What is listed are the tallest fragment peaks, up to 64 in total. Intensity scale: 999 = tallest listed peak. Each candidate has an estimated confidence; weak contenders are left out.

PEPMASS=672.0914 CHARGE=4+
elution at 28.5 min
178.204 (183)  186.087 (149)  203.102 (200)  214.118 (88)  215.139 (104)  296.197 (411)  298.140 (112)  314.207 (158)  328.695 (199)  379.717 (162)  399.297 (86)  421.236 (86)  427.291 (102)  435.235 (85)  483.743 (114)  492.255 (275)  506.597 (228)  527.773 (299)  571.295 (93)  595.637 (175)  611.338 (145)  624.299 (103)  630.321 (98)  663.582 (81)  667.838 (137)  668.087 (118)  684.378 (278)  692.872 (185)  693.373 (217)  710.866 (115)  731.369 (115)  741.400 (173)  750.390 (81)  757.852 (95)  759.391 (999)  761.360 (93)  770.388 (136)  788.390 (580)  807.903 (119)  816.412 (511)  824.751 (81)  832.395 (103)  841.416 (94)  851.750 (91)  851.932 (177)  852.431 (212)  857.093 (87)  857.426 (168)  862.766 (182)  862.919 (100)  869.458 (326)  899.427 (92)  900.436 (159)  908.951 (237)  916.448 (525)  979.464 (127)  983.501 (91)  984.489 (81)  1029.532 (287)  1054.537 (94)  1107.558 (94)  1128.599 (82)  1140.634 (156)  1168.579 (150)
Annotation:
186.087: internal-GQ
214.118: b2
298.140: internal-PAE
435.235: b8++
483.743: b9-NH3++
492.255: b9++
506.597: y13+++
527.773: b10++
571.295: b5
624.299: y5
667.838: precursor-NH3++++
668.087: precursor-NH3++++ iso1
684.378: b6
710.866: y12++
741.400: b7
750.390: y13-H2O++
759.391: y13++
761.360: y6
807.903: y14-NH3++
816.412: y14++
824.751: y22+++
832.395: y7
851.932: y15++
852.431: b8-NH3
862.766: y23+++
869.458: b8
900.436: y16-NH3++
908.951: y16++
979.464: y8
983.501: b9
1054.537: b10
1107.558: y9
1168.579: b11
Proposed sequence: VNNRSIGQNANPAELKFAHKQAYD
Conf.: very strong
Lower-ranked matches: none close
Chemical formula: C116H181N37O37; Error: -2.0 ppm; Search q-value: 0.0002; Source protein: Photosystem I reaction center subunit II, chloroplastic (LOC112293225, A9REG3); Protein positions: 186-209; Observed mass: 2684.336 Da

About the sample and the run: Organism: Physcomitrium patens. Peptidomic mass spectrometry of the moss Physcomitrella patens was used to validate translation of small open reading frames predicted in long non-coding RNAs. Endogenous peptide extraction as described previously; LC-MS/MS on a Q Exactive HF. Recorded for this sample: material: gametophore; extract: endogenous peptides. Enzyme field: none; sample not digested. MS instrument: Q Exactive HF | fragmentation: HCD.